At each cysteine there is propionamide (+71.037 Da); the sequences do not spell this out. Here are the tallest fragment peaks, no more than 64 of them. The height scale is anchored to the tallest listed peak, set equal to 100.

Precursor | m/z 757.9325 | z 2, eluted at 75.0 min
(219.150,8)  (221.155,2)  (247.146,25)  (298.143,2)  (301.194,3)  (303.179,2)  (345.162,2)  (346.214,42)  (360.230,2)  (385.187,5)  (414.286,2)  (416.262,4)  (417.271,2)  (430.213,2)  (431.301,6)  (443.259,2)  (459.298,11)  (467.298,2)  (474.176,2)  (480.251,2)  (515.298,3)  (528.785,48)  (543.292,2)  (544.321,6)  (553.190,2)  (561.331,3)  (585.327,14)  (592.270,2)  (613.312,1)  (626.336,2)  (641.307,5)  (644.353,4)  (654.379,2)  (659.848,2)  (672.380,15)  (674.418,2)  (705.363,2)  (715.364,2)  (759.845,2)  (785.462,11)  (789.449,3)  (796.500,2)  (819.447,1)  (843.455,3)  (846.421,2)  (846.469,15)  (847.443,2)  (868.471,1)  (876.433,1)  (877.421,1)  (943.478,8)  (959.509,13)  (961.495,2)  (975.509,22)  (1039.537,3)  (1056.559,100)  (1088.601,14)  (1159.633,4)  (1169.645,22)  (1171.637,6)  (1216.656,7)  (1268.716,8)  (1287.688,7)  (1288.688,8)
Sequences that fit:
#1 VFVLPCIQQIQR (99%)
Monoisotopic mass: 1513.8439 Da; Mass error: +4.3 ppm; Explained intensity: 68%; Cleavages seen: 9 of 11; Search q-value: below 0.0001; Species: Homo sapiens; Precursor neutral mass: 1513.850 Da; Stretches of unproven order: V1-F2, Q11-R12
Interpreted peaks: 1056.559 is y8, 528.785 is y8^2, 346.214 is b3, 247.146 is b2, 1169.645 is y9, 672.380 is y5, 585.327 is y9^2, 959.509 is y7, 459.298 is b4, 785.462 is y6, 219.150 is a2, 1268.716 is y10, 544.321 is y4, 431.301 is a4, 641.307 is internal-PCIQQ, 416.262 is y3, 1039.537 is y8-NH3, 303.179 is y2, 360.230 is internal-FVL

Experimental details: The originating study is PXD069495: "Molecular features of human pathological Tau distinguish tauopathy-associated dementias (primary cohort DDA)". Sample from Homo sapiens. The sample: material: cerebral cortex; clinical group: chronic traumatic encephalopathy; extract: sarkosyl-insoluble fraction. The peptides result from digestion with trypsin. For these measurements the instrument was timsTOF Pro.